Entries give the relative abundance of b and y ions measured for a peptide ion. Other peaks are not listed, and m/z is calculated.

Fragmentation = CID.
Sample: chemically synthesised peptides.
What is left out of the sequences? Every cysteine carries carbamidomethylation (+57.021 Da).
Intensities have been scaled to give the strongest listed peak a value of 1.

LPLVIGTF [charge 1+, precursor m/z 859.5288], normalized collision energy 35
```
	324.228;0.10 <b3>
	423.297;0.68 <b4>
	437.239;0.07 <y4>
	536.381;0.89 <b5>
	593.402;0.34 <b6>
	649.392;0.10 <y6>
	694.450;1.00 <b7>
	746.445;0.10 <y7>
```

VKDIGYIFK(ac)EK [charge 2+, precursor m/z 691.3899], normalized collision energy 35
```
	228.171;0.09 <b2>
	276.155;0.02 <y2>
	343.198;0.13 <b3>
	446.261;0.09 <y3>
	456.282;0.12 <b4>
	513.303;0.05 <b5>
	593.329;0.26 <y4>
	641.856;0.37 <y10^2>
	676.366;0.13 <b6>
	706.413;0.22 <y5>
	789.451;0.14 <b7>
	869.477;0.22 <y6>
	926.498;0.94 <y7>
	936.519;0.06 <b8>
	1039.582;0.35 <y8>
	1106.625;0.07 <b9>
	1154.609;1.00 <y9>
	1235.667;0.08 <b10>
```

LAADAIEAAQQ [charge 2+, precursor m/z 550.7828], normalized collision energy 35
```
	185.128;0.06 <b2>
	256.166;0.06 <b3>
	275.135;0.50 <y2>
	346.172;0.51 <y3>
	371.193;0.25 <b4>
	417.209;0.83 <y4>
	442.230;0.52 <b5>
	555.314;0.21 <b6>
	659.336;0.28 <y6>
	684.356;0.84 <b7>
	730.373;0.08 <y7>
	755.393;0.56 <b8>
	826.430;1.00 <b9>
	845.400;0.11 <y8>
	916.437;0.03 <y9>
	954.489;0.98 <b10>
```